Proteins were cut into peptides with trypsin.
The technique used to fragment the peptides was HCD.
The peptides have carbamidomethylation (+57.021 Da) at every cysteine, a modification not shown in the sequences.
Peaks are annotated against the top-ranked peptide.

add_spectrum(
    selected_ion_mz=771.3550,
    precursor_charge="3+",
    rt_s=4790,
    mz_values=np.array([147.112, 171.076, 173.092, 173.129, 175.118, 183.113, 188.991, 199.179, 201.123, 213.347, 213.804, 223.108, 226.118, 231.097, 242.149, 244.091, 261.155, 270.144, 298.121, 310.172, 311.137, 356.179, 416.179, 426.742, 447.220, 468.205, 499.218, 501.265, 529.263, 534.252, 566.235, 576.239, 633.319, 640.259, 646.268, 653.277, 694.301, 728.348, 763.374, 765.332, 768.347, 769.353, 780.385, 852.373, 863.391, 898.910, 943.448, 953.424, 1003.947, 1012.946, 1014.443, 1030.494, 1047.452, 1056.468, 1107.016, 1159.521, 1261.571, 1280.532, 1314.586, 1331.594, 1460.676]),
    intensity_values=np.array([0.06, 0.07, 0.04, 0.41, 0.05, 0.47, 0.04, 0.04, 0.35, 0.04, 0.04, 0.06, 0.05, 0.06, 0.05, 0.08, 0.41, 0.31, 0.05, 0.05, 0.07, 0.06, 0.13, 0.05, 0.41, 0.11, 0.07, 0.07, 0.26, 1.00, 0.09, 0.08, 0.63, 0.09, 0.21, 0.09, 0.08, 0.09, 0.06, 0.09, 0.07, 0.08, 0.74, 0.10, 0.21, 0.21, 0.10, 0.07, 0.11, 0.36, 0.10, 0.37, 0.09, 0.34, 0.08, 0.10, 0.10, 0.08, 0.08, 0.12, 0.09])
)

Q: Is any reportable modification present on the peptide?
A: No, nothing to report.

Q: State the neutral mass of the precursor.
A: (m/z − 1.00728) × 3 = 2311.043 Da.

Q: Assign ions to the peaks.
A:
mz,ion
147.112,y1
261.155,y2
447.220,y4
534.252,y5
633.319,y6
780.385,y7
943.448,y8
1030.494,y9
1159.521,y10
1331.594,y12
863.391,y15^2+
898.910,y16^2+
1012.946,y18^2+
1056.468,y19^2+
201.123,b2
1314.586,y12-NH3
1003.947,y18-H2O^2+
1047.452,y19-H2O^2+
183.113,b2-H2O
270.144,b3-H2O
953.424,b18-NH3^2+
173.129,a2
173.092,int AT
231.097,int TE
244.091,int EN
311.137,int YF
566.235,int PMAHE
694.301,int PMAHEQ

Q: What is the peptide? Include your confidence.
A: {"VTSPMAHEQATESYFVSGENK": 0.99}

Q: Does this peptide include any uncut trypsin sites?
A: Missed sites: 0.

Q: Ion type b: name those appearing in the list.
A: b2.

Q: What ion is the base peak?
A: At m/z 534.252: y5, corresponding to the last 5 residues (SGENK), charge 1+.

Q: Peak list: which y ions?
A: y1, y2, y4, y5, y6, y7, y8, y9, y10, y12, y15, y16, y18 and y19.